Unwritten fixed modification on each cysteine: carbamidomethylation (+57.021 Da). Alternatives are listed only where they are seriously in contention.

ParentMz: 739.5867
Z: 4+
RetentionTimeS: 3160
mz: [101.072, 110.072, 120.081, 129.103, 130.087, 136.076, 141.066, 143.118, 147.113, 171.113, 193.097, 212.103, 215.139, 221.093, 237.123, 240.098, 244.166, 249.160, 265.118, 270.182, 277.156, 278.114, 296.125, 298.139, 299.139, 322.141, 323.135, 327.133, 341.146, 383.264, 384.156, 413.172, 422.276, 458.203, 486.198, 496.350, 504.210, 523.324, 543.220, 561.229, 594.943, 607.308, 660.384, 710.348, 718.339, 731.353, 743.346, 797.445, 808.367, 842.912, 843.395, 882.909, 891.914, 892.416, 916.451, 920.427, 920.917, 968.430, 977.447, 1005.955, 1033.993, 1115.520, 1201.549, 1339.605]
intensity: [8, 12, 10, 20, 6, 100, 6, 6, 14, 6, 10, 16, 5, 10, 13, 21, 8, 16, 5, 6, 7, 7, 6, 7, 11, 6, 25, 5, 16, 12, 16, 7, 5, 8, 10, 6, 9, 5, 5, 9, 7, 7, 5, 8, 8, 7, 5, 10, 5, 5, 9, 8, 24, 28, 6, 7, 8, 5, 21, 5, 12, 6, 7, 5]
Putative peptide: (+42.01)-QATYGYYLGNPAEFHDSSDHHTFKK
How sure: confident
Competing matches: n/a
Chemical formula: C134H183N35O42 | Taxon: Homo sapiens
Identified fragments:
136.076  Imm-Y
892.416  y15++ isotope
891.914  y15++
977.447  y17++
129.103  y1-H2O
384.156  int(YGY)
147.113  y1
110.072  Imm-H
1033.993  y18++
797.445  y6
120.081  Imm-F
843.395  y14++
882.909  y15-H2O++
101.072  Imm-Q
594.943  y15+++
298.139  int(PAE)
130.087  y1-NH3
322.141  int(TYG)
1115.520  y19++
743.346  y12++
660.384  y5
422.276  y3
523.324  y4

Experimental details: Source organism: Homo sapiens. Protease for the digest: trypsin. Precursor fragmentation: HCD.